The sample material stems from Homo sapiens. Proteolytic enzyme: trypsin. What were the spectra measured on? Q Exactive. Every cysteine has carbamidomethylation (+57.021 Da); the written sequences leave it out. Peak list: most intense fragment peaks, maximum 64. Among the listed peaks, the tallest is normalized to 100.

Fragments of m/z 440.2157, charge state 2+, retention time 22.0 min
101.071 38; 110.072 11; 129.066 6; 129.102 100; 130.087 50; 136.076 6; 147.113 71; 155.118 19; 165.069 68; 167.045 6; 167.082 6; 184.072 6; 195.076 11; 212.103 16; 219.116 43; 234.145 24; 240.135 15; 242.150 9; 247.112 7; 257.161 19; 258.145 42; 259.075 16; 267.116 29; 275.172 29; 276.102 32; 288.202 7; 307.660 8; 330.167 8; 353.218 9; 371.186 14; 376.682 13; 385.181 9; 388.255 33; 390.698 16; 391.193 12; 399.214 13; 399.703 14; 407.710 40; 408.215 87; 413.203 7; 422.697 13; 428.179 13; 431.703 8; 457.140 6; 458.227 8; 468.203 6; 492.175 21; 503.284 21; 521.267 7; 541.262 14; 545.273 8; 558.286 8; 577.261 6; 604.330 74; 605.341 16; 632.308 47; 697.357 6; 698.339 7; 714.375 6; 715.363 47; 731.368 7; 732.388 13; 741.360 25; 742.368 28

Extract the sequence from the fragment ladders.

Precursor (2+) at m/z 440.2157: neutral mass 878.417 Da.

y ions: C-terminus first, starting mass water plus a proton (19.018):
y1 147.113: +128.095 = K
y2 275.172: +128.059 = Q
y3 388.255: +113.083 = L/I
y4 503.284: +115.029 = D
y5 604.330: +101.046 = T
y6 732.388: +128.058 = Q
Remaining mass between the last y ion and MH+: 147.04 = M(+15.99)

b series, read from the N-terminus, beginning at a proton (1.007):
b2 276.102: +275.095 = a mass that would fit M(+15.99) + Q
b4 492.175: +216.073 = a mass that would fit D + T, or E + S
Last b ion to MH+ minus water: 369.24 = residues not identified by this step

The peptide assignment is M(ox)QTDLQK, for which the calculated mass is 878.417 Da. The masses do not tell L from I, so that choice is not read from the ladders.

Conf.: 0.99
What each peak is:
mz,ion
147.113,y1+
275.172,y2+
388.255,y3+
503.284,y4+
604.330,y5+
732.388,y6+
276.102,b2+
492.175,b4+
129.102,y1-H2O+
130.087,y1-NH3+
257.161,y2-H2O+
258.145,y2-NH3+
714.375,y6-H2O+
715.363,y6-NH3+
212.103,b2-CH4SO+
259.075,b2-NH3+
428.179,b4-CH4SO+
541.262,b5-CH4SO+
408.215,precursor-CH4SO++
431.703,precursor-NH3++
330.167,int. TDL
458.227,int. QTDL
101.071,Q immonium